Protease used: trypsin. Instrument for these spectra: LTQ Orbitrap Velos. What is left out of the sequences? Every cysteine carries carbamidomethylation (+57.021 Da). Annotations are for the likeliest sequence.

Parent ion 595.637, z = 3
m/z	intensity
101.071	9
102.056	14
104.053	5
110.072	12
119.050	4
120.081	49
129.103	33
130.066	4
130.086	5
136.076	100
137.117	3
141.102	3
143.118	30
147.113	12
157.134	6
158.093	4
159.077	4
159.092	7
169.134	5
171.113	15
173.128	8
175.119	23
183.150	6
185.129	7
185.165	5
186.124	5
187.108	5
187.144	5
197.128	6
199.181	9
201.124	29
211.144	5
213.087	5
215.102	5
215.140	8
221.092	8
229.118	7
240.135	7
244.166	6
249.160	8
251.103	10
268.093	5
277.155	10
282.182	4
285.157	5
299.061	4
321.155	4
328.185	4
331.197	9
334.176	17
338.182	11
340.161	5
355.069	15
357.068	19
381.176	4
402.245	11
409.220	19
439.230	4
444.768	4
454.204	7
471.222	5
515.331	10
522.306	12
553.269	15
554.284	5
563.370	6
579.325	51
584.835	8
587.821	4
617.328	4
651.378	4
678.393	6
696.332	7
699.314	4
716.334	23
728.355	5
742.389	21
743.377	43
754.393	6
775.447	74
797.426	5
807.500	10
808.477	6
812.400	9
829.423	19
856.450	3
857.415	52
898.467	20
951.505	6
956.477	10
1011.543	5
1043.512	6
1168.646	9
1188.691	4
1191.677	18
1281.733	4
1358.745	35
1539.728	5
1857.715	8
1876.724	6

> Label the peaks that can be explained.
y1 +R 175.119, y2 +Y 338.182, y3 +A 409.220, y4 +L 522.306, y5 +G 579.325, y6 +Y 742.389, y7 +D 857.415, y8 +V 956.477, b4 454.204, b5 +V 553.269, b6 +Y 716.334, b7 +L 829.423, b9 +VD 1043.512, y1-NH3 158.093, y2-NH3 321.155, b6-NH3 699.314, b7-NH3 812.400, internal LVD 328.185, internal YGL 334.176, internal PNQ 340.161, internal PNQV 439.230, Q immonium 101.071, Y immonium 136.076

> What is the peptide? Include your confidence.
1. NPNQVYLVDYGLAYR (confidence 98%)

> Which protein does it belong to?
Serine/threonine-protein kinase VRK1 (VRK1, A0A8V0YTL9), residues 226 to 240; number of other genes with the same peptide: 1.

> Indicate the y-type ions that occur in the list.
y1, y2, y3, y4, y5, y6, y7 and y8.

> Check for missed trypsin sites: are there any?
Zero.

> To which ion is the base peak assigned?
The ion observed at m/z 136.076 is Y immonium. It represents the immonium ion of tyrosine.